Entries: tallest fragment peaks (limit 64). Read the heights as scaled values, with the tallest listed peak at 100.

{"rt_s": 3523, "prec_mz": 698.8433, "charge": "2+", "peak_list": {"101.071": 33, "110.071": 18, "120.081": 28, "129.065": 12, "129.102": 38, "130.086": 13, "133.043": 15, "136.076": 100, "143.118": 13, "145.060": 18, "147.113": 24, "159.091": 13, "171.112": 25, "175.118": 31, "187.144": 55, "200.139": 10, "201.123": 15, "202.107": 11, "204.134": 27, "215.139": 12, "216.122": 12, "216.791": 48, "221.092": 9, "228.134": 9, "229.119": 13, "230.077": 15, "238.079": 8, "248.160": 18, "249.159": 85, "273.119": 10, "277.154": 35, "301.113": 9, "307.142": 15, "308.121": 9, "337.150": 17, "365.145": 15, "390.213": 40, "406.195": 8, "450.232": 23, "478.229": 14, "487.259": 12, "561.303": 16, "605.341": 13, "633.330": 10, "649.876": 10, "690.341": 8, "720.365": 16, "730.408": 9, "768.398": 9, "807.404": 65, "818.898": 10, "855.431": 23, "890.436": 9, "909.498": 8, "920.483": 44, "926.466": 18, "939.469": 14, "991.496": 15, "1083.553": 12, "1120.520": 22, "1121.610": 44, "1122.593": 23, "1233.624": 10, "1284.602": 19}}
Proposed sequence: YIETC(+57.02)LDNLAGK - 0.99
Mods: carbamidomethylation on C5 | Theoretical neutral mass: 1395.6704 Da | Error: +1.2 ppm | Intensity explained: 30% | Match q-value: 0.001 | Precursor neutral mass: 1395.672 Da
Labelled peaks: {"129.102": "y1-H2O", "130.086": "y1-NH3", "133.043": "immonium C(cam)", "136.076": "immonium Y", "147.113": "y1", "204.134": "y2", "249.159": "a2", "277.154": "b2", "406.195": "b3", "730.408": "y7", "890.436": "y8", "991.496": "y9", "1120.520": "y10", "1233.624": "y11"}

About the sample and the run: The digestion used trypsin. Precursors were fragmented using HCD; instrument: Q Exactive HF-X.